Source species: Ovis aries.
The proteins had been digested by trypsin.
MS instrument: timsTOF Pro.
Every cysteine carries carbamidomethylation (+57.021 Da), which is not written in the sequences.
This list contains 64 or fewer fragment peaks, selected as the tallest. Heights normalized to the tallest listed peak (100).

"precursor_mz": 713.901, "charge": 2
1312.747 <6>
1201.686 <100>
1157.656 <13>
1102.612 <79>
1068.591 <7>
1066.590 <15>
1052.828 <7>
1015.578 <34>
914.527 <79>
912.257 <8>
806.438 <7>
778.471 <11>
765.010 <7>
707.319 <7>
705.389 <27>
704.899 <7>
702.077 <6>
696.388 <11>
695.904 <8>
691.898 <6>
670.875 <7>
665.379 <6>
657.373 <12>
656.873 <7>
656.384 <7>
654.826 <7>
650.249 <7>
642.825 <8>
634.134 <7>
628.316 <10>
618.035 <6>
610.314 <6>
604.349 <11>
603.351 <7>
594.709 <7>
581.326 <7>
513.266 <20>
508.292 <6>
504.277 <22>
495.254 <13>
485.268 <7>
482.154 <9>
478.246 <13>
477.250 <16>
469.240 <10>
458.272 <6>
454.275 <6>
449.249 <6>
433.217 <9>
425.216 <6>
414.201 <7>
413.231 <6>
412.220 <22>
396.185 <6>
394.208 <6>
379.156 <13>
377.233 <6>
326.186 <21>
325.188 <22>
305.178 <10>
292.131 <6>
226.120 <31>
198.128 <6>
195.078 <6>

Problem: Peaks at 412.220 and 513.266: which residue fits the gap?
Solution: The gap comes to 101.046. The residue that fits is threonine (T), residue mass 101.048.

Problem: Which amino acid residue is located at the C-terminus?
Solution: R = arginine.

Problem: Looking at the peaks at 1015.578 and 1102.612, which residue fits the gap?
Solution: The distance between the peaks is 87.034, which fits the residue mass of serine (S), 87.032.

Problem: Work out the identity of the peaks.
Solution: 504.277 is y4, 603.351 is y5 +V, 914.527 is y8 +PTL, 1015.578 is y9 +T, 508.292 is y9²⁺, 1102.612 is y10 +S, 1201.686 is y11 +V, 665.379 is y12²⁺ +Q, 226.120 is b2 +PQ, 325.188 is b3 +V, 412.220 is b4 +S, 513.266 is b5 +T, 610.314 is b6 +P, 449.249 is y8-NH3²⁺, 394.208 is b4-H2O, 495.254 is b5-H2O, 806.438 is b8-H2O, 704.899 is prec-H2O²⁺, 705.389 is prec-NH3²⁺

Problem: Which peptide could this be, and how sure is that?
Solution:
1. PQVSTPTLVEISR [99%]

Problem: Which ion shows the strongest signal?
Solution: The ion y11 accounts for m/z 1201.686: the last 11 residues (VSTPTLVEISR), charge 1+.

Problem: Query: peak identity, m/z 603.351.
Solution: The peak at m/z 603.351 belongs to y5, i.e. the last 5 residues (VEISR), charge 1+.

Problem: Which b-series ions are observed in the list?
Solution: b2, b3, b4, b5 and b6.